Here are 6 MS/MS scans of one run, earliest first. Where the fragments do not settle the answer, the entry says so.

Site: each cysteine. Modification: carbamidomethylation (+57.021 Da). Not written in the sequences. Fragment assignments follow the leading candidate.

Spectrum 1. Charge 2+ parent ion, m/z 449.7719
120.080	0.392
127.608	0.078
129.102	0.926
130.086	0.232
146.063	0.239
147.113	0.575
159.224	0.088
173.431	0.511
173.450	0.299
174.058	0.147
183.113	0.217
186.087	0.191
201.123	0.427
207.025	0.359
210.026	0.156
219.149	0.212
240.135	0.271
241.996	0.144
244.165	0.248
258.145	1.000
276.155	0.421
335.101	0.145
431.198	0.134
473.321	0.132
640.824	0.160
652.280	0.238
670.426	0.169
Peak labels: none made
Best hit: no reliable match

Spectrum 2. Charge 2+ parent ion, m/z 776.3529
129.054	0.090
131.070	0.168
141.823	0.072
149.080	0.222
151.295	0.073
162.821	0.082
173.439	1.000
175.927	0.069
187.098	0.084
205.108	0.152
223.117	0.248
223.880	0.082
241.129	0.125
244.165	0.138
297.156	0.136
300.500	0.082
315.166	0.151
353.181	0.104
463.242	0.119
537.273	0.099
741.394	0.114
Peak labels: none made
Best hit: not identified

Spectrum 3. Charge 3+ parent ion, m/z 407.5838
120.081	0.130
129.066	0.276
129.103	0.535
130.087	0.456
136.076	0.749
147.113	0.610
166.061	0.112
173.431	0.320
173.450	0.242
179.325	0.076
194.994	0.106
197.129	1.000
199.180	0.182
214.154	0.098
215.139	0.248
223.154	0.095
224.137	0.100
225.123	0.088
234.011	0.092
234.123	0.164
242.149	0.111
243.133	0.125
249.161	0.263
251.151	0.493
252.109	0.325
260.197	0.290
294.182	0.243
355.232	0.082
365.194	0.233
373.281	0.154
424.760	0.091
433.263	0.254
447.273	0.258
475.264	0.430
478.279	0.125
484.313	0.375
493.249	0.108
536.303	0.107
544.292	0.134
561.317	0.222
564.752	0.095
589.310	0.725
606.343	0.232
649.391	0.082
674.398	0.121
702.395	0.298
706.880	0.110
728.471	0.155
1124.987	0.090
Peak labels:
y1 +K	147.113
y2 +L	260.197
y3 +L	373.281
y6 +NIQ	728.471
y7^2 +H	433.263
b2 +EI	243.133
y1-H2O	129.103
y1-NH3	130.087
y4-NH3	484.313
y7-NH3^2	424.760
b2-H2O	225.123
b4-H2O	475.264
b5-H2O	589.310
b6-H2O	702.395
a2	215.139
internal IQL	355.232
internal LHN	365.194
internal ILHN	478.279
internal HNIQ	493.249
Best hit: EILHNIQLLK
Reliability: highly likely, 95%
Close rivals: none in contention
Elemental formula: C56H97N15O15 | Intensity explained: 45%

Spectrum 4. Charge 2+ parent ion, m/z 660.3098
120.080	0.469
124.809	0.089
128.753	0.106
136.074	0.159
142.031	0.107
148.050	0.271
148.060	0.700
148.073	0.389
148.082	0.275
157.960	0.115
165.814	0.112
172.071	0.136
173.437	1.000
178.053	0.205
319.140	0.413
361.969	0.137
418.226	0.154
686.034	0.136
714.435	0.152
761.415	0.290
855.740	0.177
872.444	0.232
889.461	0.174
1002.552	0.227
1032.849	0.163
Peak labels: none made
Best hit: no peptide assigned

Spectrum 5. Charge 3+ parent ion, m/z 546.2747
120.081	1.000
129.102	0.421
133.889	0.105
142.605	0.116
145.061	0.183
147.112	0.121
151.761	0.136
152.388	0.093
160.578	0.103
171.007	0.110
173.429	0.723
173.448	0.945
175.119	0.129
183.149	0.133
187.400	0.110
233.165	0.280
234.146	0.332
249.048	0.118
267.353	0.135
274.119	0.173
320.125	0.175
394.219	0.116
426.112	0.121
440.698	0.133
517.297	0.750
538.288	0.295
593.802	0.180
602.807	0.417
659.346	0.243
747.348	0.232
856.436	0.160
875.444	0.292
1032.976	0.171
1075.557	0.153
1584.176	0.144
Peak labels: none made
Best hit: no reliable match

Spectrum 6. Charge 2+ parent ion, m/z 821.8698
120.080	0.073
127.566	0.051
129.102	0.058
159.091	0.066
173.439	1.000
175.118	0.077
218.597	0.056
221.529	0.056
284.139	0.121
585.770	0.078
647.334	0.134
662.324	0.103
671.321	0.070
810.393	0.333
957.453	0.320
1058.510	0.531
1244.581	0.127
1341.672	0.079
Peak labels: none made
Best hit: unassigned

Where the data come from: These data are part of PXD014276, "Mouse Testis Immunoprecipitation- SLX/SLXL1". Organism(s): Mus musculus. Experimental condition: material: testis lysate; treatment: SLX/SLXL1 antibody immunoprecipitation. For digestion, trypsin was used. The technique used to fragment the peptides was HCD.